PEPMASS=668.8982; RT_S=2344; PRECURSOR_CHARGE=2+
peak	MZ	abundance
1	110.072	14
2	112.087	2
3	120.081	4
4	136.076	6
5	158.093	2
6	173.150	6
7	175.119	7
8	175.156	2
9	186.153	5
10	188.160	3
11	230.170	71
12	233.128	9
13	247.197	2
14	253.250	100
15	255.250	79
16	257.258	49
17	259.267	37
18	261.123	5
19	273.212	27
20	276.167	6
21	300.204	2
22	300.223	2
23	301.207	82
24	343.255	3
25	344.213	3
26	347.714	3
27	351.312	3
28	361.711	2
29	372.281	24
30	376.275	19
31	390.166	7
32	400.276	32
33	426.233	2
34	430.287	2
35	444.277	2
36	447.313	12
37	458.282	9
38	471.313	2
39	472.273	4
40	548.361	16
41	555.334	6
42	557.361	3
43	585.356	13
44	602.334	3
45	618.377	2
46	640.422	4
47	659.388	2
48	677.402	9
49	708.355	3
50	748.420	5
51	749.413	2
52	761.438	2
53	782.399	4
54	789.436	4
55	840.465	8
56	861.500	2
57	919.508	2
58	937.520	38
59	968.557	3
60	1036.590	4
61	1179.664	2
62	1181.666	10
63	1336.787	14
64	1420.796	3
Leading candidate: (tmt)-AVPYETAK(tmt) [almost certain]
Theoretical neutral mass: 1335.7804 Da; Precursor mass error: +1.1 ppm; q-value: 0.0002; Organism: Pisum sativum; Observed mass: 1335.782 Da
Fragment ions: 136.076 (imm Y), 230.170 (tag ion), 273.212 (a_1), 301.207 (b_1), 372.281 (a_2), 376.275 (y_1), 390.166 (internal-PYE), 400.276 (b_2), 430.287 (y_2-NH3), 447.313 (y_2), 548.361 (y_3), 659.388 (y_4-H2O), 677.402 (y_4), 761.438 (a_5), 789.436 (b_5), 840.465 (y_5), 919.508 (y_6-H2O), 937.520 (y_6), 1036.590 (y_7), 1336.787 (prec)

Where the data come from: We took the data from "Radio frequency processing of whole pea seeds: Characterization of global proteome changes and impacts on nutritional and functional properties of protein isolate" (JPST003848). The specimen is from Lathyrus oleraceus subsp. oleraceus. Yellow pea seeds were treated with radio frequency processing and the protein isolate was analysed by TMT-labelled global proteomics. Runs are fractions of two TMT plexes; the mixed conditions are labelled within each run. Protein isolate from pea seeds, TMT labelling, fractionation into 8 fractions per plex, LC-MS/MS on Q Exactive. Recorded for this sample: material: seed protein isolate. Cleaved with trypsin. Run on Q Exactive.